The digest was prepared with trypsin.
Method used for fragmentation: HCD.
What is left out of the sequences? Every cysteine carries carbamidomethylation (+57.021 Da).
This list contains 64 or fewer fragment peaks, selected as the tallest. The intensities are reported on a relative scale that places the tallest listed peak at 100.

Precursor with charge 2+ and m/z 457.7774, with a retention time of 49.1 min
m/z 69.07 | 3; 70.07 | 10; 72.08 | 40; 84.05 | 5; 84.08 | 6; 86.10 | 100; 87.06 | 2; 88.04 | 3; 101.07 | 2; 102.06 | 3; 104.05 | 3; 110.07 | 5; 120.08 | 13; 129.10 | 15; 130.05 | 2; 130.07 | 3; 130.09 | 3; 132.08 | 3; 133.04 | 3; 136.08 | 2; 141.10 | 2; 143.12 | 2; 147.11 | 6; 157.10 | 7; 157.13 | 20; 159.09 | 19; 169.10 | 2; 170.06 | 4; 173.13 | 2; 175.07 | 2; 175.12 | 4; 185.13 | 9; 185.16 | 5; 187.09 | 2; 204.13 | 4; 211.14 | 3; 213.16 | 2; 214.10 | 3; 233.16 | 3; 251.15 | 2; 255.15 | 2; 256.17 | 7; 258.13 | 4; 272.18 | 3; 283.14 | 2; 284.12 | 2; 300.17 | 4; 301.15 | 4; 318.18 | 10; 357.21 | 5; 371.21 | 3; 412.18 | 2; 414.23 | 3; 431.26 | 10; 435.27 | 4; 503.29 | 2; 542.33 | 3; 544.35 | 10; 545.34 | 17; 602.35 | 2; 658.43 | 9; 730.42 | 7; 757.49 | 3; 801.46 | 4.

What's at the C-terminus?
K, that is, lysine.

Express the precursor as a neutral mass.
913.540 Da [(m/z − 1.00728) × 2].

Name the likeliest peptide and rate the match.
IAWLLNGK (confidence 0.99)

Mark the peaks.
84.08: immonium K-NH3 | 86.10: immonium L/I | 87.06: immonium N | 129.10: y_1-H2O | 130.09: y_1-NH3 | 147.11: y_1 | 157.13: a_2 | 159.09: immonium W | 185.13: b_2 | 204.13: y_2 | 272.18: internal-WL-CO | 300.17: internal-WL | 301.15: y_3-NH3 | 318.18: y_3 | 357.21: y_6-NH3++ | 371.21: b_3 | 414.23: y_4-NH3 | 431.26: y_4 | 544.35: y_5 | 730.42: y_6 | 801.46: y_7

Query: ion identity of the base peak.
m/z 86.10 corresponds to immonium L/I, i.e. the immonium ion of leucine or isoleucine.